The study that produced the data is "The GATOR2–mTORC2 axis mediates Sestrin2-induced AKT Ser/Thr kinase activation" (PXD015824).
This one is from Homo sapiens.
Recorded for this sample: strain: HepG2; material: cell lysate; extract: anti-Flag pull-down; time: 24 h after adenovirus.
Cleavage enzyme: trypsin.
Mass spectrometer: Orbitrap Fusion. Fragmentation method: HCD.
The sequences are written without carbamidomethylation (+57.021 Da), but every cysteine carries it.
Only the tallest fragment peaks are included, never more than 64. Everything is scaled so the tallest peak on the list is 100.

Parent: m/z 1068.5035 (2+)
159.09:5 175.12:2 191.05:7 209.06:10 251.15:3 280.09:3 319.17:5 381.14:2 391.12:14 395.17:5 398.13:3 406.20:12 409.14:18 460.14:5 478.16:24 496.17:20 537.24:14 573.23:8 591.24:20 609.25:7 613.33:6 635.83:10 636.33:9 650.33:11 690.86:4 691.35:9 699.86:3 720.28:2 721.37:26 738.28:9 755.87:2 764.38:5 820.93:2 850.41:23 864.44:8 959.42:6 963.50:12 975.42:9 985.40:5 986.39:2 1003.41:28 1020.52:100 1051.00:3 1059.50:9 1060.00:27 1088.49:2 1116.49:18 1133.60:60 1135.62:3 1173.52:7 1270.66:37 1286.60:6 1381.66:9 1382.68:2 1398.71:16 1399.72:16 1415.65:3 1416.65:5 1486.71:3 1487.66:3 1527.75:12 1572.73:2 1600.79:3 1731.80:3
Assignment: EGAESLEQHLGLEALMSSGR with a sodium ion in place of a proton (+21.982 Da) (unlocalised) - 0.90
Source protein: Sestrin-2 (SESN2, P58004) | Residues: 56-75 | Organism: Homo sapiens | Measured neutral mass: 2134.992 Da
Interpreted peaks:
175.12: y1
191.05: b2-H2O
209.06: b2
251.15: internal HL
280.09: b3
319.17: y3
381.14: a4
391.12: b4-H2O
395.17: internal EQH
406.20: y4
409.14: b4
478.16: b5-H2O
496.17: b5
537.24: y5
591.24: b6-H2O
609.25: b6
635.83: y12^2
650.33: y6
690.86: y13-H2O^2
691.35: y13-NH3^2
699.86: y13^2
720.28: b7-H2O
721.37: y7
738.28: b7
755.87: y14-NH3^2
764.38: y14^2
820.93: y15^2
850.41: y8
864.44: y16^2
963.50: y9
985.40: b9-H2O
986.39: b9-NH3
1003.41: b9
1020.52: y10
1059.50: prec-H2O^2
1060.00: prec-NH3^2
1088.49: a10
1116.49: b10
1133.60: y11
1173.52: b11
1270.66: y12
1286.60: b12
1398.71: y13
1399.72: y13+i
1415.65: b13
1527.75: y14